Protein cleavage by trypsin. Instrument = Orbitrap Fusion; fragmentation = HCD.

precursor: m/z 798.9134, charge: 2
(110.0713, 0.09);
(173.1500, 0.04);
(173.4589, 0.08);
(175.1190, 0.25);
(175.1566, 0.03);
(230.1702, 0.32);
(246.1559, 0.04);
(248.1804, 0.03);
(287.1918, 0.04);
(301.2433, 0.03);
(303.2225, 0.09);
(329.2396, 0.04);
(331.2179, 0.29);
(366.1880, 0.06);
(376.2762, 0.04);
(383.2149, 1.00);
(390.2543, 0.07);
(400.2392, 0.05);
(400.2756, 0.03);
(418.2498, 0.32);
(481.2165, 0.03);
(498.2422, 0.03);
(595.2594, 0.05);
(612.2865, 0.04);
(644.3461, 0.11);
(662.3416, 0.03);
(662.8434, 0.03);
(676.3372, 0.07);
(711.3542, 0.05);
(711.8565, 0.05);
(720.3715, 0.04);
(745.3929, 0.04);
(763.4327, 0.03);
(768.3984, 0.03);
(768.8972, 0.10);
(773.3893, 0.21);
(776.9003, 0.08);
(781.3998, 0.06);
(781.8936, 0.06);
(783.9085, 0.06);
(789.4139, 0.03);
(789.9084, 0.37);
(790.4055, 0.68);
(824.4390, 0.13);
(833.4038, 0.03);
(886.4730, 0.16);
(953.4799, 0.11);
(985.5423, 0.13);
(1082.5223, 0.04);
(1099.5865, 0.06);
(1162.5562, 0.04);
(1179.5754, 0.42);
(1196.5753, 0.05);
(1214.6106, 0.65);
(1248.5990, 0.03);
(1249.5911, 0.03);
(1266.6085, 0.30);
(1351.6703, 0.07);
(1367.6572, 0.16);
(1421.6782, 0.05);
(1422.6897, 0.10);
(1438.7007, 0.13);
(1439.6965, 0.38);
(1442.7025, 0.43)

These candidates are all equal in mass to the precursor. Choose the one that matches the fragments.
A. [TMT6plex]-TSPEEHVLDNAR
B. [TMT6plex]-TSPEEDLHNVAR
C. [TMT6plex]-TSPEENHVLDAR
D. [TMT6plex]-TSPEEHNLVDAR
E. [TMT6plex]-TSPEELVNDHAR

E, that is, [TMT6plex]-TSPEELVNDHAR.

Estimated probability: 0.99
Ions assigned: 383.21 y(3)+ | 790.41 prec-NH3++ | 1214.61 b(9)+ | 1179.58 y(10)+ | 789.91 prec-H2O++ | 230.17 tag ion | 418.25 b(2)+ | 1266.61 y(11)+ | 331.22 b(1)+ | 175.12 y(1)+ | 773.39 b(5)+ | 886.47 b(6)+ | 824.44 y(7)+ | 985.54 b(7)+ | 644.35 b(4)+ | 953.48 y(8)+ | 303.22 a(1)+ | 110.07 imm(H) | 676.34 b(10)++ | 1351.67 b(10)+ | 390.25 a(2)+ | 1099.59 b(8)+ | 366.19 y(3)-NH3+ | 711.86 b(11)++ | 711.35 y(6)+ | 595.26 y(5)-NH3+ | 400.24 b(2)-H2O+ | 1162.56 y(10)-NH3+ | 745.39 a(5)+ | 612.29 y(5)+ | 246.16 y(2)+ | 1082.52 y(9)+ | 1249.59 y(11)-NH3+ | 1248.60 y(11)-H2O+ | 481.22 y(4)-NH3+ | 498.24 y(4)+